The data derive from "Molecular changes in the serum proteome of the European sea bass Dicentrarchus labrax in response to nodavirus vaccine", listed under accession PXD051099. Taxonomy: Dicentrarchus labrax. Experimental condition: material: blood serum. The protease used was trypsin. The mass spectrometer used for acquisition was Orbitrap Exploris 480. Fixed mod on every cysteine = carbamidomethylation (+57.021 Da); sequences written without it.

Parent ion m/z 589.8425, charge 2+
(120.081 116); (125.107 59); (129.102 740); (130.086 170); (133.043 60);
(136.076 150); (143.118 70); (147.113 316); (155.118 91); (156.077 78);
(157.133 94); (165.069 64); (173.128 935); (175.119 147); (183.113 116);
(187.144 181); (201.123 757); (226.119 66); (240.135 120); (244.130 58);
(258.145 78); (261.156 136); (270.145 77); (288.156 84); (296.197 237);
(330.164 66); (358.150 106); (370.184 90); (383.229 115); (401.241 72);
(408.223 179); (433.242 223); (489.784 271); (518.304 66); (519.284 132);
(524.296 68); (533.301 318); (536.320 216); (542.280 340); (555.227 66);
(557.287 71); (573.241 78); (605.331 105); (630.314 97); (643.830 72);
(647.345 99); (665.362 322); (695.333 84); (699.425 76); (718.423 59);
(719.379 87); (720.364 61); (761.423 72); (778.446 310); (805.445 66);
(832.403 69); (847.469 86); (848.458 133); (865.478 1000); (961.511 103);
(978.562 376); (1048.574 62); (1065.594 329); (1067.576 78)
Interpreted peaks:
  120.08 imm F
  129.10 y1-H2O
  130.09 y1-NH3
  147.11 y1
  173.13 a2
  183.11 b2-H2O
  201.12 b2
  240.14 int. EK-H2O
  244.13 y2-NH3
  258.15 int. EK
  261.16 y2
  270.15 int. SLS-H2O
  288.16 int. SLS
  296.20 b3-H2O
  330.16 int. SLE
  383.23 b4-H2O
  401.24 b4
  408.22 y3
  433.24 y7^2
  489.78 y8^2
  518.30 y4-H2O
  524.30 y9-H2O^2
  533.30 y9^2
  536.32 y4
  647.35 y5-H2O
  665.36 y5
  761.42 y6-NH3
  778.45 y6
  847.47 y7-H2O
  848.46 y7-NH3
  865.48 y7
  978.56 y8
  1048.57 y9-NH3
  1065.59 y9
Sequences that fit:
* LSLSLEKFNK [near certain]
Modified residues: none
Formula: C54H91N13O16
Theoretical neutral mass: 1177.6707 Da
Share of listed intensity explained: 74%
Backbone bonds with an ion: 9 of 9
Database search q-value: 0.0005
Source protein: Cystatin fetuin-B-type domain-containing protein (A0A8P4G3X5)
Protein positions: 167-176
Cleavage: one end was not made by the enzyme
Residues the ladder does not order: none